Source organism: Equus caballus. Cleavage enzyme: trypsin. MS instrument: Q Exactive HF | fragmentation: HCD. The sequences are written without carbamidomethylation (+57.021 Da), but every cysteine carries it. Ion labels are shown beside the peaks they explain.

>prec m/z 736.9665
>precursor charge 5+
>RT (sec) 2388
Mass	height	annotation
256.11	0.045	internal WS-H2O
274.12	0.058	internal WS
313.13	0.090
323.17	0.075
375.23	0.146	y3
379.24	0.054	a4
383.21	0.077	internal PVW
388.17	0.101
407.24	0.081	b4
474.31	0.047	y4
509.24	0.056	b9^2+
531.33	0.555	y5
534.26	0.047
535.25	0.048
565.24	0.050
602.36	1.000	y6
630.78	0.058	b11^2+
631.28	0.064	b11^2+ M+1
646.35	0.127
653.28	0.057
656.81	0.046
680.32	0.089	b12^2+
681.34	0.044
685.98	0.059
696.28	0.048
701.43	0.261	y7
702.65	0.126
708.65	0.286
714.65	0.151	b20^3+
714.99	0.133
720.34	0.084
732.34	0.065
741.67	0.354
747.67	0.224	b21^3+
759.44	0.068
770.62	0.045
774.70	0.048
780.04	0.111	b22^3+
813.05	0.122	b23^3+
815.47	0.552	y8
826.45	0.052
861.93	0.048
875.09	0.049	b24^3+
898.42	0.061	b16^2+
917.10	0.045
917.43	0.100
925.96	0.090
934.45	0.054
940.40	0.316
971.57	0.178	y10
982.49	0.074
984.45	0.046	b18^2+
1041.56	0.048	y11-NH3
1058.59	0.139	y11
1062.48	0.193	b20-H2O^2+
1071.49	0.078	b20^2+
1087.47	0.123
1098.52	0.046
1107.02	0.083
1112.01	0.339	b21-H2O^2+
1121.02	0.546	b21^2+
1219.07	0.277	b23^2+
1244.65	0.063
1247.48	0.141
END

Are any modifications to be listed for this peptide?
None to report.

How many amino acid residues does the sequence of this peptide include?
It has 35 residues.

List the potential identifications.
LGVHPESCHGWVLGEHGDSSVPVWSGVNVAGVSLR
Estimated probability: 0.99
Not ruled out: none close
Likely co-fragmented peptide: NLCFPFMGCSNK (2+), giving 388.17 (b3) | 565.24 (y5) | 696.28 (y6) | 940.40 (y8) | 1087.47 (y9)